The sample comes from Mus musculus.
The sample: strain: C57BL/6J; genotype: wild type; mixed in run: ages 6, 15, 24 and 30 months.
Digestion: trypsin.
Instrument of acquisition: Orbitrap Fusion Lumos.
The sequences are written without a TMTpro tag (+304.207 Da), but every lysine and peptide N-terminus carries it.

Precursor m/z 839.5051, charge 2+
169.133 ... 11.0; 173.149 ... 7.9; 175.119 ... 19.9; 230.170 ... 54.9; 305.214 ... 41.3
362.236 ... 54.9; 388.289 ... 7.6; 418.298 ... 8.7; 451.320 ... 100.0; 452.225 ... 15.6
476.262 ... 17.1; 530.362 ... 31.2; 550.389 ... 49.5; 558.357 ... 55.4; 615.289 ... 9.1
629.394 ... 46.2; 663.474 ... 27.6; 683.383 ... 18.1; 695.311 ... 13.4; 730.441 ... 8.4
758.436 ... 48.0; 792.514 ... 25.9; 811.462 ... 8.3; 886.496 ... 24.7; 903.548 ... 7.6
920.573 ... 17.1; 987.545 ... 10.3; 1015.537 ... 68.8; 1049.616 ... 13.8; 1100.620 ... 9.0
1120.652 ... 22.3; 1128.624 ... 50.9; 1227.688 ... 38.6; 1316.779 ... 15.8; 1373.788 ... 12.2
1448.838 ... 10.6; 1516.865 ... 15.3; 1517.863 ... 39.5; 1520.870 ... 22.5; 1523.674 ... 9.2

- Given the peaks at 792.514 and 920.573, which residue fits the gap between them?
  It works out to 128.059, which fits glutamine (Q) (residue mass 128.059).

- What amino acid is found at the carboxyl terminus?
  K, lysine.

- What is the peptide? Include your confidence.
  GPVAEQEIVK, probability 0.99

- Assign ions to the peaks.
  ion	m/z
y1	451.320
b7	1015.537
b3	558.357
b1	362.236
b8	1128.624
y2	550.389
b5	758.436
b4	629.394
tag ion	305.214
b9	1227.688
a3	530.362
y3	663.474
y4	792.514
b6	886.496
y7	1120.652
y5	920.573
y9	1316.779
y6	1049.616
a7	987.545
a8	1100.620
a5	730.441
y5-NH3	903.548